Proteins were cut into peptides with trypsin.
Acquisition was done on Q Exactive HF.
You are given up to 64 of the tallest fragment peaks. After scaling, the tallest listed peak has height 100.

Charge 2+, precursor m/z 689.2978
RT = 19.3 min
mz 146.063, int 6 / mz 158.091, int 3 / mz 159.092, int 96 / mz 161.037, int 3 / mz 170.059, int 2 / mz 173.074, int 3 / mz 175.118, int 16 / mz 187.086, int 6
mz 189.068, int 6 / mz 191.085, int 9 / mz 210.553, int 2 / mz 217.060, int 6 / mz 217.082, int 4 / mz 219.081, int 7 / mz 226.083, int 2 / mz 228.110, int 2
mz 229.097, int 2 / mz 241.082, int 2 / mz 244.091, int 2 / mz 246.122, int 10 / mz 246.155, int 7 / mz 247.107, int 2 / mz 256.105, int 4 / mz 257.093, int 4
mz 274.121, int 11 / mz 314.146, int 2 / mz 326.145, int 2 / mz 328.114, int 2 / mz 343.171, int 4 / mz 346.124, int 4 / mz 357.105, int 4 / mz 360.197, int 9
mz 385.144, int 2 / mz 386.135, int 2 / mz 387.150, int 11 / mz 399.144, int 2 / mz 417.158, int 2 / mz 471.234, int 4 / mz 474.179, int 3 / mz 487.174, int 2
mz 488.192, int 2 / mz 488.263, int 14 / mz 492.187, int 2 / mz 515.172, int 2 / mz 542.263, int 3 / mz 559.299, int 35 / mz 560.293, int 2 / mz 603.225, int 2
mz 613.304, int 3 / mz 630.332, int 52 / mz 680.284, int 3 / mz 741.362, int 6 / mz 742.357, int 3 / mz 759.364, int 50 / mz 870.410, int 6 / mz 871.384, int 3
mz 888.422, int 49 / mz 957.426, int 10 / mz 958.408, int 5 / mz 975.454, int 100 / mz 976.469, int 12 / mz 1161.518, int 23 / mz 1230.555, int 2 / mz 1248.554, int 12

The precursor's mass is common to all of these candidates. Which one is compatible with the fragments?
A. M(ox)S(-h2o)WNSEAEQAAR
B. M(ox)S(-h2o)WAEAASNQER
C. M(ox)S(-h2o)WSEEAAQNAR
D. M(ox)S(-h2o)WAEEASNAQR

Best fit: C
Matched b and y ions by option: 6 for A, 7 for B, 12 for C and 8 for D.

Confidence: 90%
Annotated peaks: y9 at 975.454; Imm-W at 159.092; y6 at 630.332; y7 at 759.364; y8 at 888.422; y5 at 559.299; y10 at 1161.518; y1 at 175.118; y4 at 488.263; y9-H2O at 957.426; y3 at 360.197; y2 at 246.155; a2 at 189.068; y8-H2O at 870.410; y7-H2O at 741.362; b2 at 217.060; y9-NH3 at 958.408; internal S(-h2o)W at 256.105; internal SE at 217.082; internal SEE at 346.124; y3-NH3 at 343.171; y4-NH3 at 471.234; y8-NH3 at 871.384; y1-NH3 at 158.091; y6-NH3 at 613.304; y5-NH3 at 542.263; y7-NH3 at 742.357; p-H2O(2+) at 680.284; internal SEEA at 417.158; y11 at 1230.555; internal SEE-H2O at 328.114; internal S(-h2o)W-CO at 228.110; internal AQN at 314.146